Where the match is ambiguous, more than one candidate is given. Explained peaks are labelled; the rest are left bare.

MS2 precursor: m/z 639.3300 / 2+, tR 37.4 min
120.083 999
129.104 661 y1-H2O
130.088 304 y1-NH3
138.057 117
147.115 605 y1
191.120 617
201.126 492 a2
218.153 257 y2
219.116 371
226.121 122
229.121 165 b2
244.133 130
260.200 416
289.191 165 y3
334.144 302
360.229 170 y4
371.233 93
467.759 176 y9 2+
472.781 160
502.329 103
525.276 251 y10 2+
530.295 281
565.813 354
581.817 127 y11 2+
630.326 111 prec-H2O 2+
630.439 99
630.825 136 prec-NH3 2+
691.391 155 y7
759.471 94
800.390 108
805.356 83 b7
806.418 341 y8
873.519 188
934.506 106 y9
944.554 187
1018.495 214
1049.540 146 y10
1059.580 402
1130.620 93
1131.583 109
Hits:
- DLDKDSMIAAAK (confident, 99%)
PTMs: none
Formula: C53H92N14O20S
Error: +9.5 ppm
Backbone bonds with an ion: 10 of 11
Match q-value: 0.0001
Protein match: Leucine--tRNA ligase (leuS, A0ABP2AZG6)
Taxon: Leuconostoc gasicomitatum
Stretches of unproven order: S6-M7
Likely co-fragmented peptide: FADANEKLEIK, charge 2, m/z 639.35; its peaks: b2 219.12, y2 260.20, b3 334.14, y4 502.33, y6 759.47, y7 873.52, y8 944.55, b9 1018.50, y9 1059.58, y10 1130.62, b10 1131.58

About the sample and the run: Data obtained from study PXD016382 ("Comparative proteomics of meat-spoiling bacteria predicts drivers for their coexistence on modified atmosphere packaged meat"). Sample conditions: material: bacterial cells; medium: meat simulation medium; time: exponential growth phase. Protease for the digest: trypsin. Fragment spectra were generated by HCD and measured on Q Exactive HF-X.